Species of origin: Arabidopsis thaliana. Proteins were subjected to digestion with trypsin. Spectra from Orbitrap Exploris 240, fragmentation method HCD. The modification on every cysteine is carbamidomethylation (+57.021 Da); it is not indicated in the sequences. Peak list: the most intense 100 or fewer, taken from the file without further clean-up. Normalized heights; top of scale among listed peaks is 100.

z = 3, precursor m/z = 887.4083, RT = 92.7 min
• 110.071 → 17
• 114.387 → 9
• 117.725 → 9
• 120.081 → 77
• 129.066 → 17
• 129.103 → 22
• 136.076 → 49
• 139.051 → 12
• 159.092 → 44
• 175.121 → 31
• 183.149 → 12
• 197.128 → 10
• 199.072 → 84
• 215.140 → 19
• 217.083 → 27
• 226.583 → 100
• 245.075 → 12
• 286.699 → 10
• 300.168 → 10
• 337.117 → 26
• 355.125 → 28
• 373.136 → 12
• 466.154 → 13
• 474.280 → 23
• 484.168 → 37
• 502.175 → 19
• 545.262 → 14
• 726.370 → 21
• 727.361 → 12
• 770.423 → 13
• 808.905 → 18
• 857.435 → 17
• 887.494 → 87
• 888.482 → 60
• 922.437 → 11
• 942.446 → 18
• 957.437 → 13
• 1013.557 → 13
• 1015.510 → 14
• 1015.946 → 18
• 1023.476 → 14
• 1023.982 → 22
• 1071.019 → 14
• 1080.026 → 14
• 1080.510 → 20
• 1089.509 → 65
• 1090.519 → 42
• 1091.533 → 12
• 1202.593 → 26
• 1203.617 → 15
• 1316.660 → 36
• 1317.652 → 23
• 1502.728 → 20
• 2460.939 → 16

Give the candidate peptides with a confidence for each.
[Gln->pyro-Glu]-QSSSELDEGELWNIFSEHDWIR
Posterior probability: 99%
Competing matches: none in contention

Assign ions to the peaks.
* 175.121 = y1 +R
* 474.280 = y3 +WI
* 726.370 = y5 +HD
* 942.446 = y7 +SE
* 1089.509 = y8 +F
* 545.262 = y8^2
* 1202.593 = y9 +I
* 1316.660 = y10 +N
* 1502.728 = y11 +W
* 1023.476 = y16^2
* 1080.026 = y17^2 +L
* 199.072 = b2 +[Gln->pyro-Glu]-QS
* 373.136 = b4 +SS
* 502.175 = b5 +E
* 957.437 = y15-NH3^2
* 1071.019 = y17-H2O^2
* 355.125 = b4-H2O
* 484.168 = b5-H2O
* 217.083 = internal SE
* 110.071 = imm H
* 120.081 = imm F
* 159.092 = imm W
* 1023.982 = y16^2 iso1
* 1090.519 = y8 iso1

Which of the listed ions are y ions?
y1, y3, y5, y7, y8, y9, y10, y11, y16 and y17.

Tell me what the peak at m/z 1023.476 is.
The ion y16^2 gives the peak at m/z 1023.476; it corresponds to the last 16 residues (DEGELWNIFSEHDWIR), charge 2+.

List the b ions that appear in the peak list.
b2, b4 and b5.

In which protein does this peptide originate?
(thale cress) hypothetical protein (AXX17_At2g40170, A0A178VTI1), residues 87 to 108.